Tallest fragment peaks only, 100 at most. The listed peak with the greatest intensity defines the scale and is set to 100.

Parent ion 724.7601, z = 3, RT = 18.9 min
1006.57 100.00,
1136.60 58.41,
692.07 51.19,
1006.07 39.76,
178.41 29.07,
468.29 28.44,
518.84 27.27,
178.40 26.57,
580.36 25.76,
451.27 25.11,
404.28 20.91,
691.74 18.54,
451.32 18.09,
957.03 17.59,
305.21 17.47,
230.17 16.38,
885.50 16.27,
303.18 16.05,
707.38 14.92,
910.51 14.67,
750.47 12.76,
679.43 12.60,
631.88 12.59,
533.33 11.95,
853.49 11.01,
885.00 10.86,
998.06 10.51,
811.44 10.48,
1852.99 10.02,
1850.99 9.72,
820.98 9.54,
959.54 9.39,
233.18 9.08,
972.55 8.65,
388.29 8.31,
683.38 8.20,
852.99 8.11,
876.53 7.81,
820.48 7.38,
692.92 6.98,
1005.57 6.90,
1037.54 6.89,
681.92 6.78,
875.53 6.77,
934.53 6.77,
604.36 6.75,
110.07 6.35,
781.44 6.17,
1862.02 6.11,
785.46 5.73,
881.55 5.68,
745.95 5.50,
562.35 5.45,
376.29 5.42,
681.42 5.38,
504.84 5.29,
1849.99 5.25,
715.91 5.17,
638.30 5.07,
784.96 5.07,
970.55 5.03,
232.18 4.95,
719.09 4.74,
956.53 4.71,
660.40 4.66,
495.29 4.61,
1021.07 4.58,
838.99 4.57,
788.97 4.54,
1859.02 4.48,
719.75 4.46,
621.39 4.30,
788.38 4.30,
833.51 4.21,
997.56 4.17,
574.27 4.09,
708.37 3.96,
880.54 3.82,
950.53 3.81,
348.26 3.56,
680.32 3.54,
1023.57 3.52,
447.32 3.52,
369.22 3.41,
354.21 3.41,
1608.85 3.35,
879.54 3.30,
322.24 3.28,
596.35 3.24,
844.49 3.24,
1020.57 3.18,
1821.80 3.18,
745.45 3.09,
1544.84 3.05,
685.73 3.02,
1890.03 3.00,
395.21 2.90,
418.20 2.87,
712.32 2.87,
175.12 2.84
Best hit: [+304.2071]-VEAK[+304.2071]PEVQSQPPRV
Conf.: 0.99
Modified residues: a TMTpro tag on the N-terminus and a TMTpro tag on K4
Elemental formula: C84[13C]14H164N22[15N]4O28
Calculated monoisotopic mass: 2171.2559 Da
Error: +1.2 ppm
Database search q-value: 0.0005
Protein match: Ras GTPase-activating protein-binding protein 2 (G3BP2, Q9UN86)
Position in protein: 278-291
Organism: Homo sapiens
Assigned peaks: {"1136.60": "y10", "468.29": "y4", "518.84": "b4^2+", "451.27": "y4-NH3", "404.28": "b1", "305.21": "cleaved tag", "885.50": "y13^2+ iso1", "910.51": "y8", "631.88": "b6^2+", "533.33": "b2", "853.49": "b10^2+ iso1", "885.00": "y13^2+", "811.44": "y7", "820.98": "y12^2+ iso1", "683.38": "y6", "852.99": "b10^2+", "820.48": "y12^2+", "681.92": "b7^2+ iso1", "604.36": "b3", "785.46": "y11^2+ iso1", "745.95": "b8^2+ iso1", "376.29": "a1", "681.42": "b7^2+", "784.96": "y11^2+", "719.09": "prec-NH3^3+", "788.97": "b9^2+", "354.21": "y3-NH3", "596.35": "y5", "745.45": "b8^2+"}

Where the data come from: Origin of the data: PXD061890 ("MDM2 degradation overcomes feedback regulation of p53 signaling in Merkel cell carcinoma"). The sample originates from Homo sapiens. Peptides were produced with trypsin as the protease. Acquisition details: instrument Orbitrap Fusion Lumos, fragmentation HCD.